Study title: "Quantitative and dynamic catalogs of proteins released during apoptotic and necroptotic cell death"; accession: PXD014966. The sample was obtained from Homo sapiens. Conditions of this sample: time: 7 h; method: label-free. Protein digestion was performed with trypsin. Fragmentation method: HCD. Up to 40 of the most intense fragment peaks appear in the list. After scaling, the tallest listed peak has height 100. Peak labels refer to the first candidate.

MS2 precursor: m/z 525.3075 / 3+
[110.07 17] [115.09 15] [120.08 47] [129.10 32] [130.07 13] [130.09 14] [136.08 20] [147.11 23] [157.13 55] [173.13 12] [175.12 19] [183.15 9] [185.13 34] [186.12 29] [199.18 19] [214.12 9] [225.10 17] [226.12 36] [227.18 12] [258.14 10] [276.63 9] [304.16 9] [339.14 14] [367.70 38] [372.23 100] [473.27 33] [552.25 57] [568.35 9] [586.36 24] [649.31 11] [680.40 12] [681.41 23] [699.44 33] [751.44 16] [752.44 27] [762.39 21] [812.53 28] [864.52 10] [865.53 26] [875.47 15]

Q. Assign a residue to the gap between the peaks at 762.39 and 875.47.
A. Measured gap 113.08 versus residue mass 113.08: a match to leucine or isoleucine (L/I).

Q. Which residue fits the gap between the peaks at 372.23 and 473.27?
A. Delta = 101.04; match: threonine (T) (residue mass 101.05).

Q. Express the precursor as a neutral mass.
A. Subtract 1.00728 from the m/z and multiply the result by 3: 1572.901 Da.

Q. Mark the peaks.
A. y1 (147.11); y3 (372.23); y4 (473.27); y5 (586.36); y6 (699.44); y7 (812.53); b2 (214.12); b5 (552.25); b5 2+ (276.63); b6 (649.31); b7 (762.39); b8 (875.47); y1-H2O (129.10); y1-NH3 (130.09); y2-NH3 (258.14); y5-H2O (568.35); a2 (186.12); int LL-CO (199.18); int SH (225.10); int PQ (226.12); int LL (227.18); int SHN (339.14); imm. H (110.07)

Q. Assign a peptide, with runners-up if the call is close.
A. NVSHNPLLLLTPQK
Estimated probability: 0.99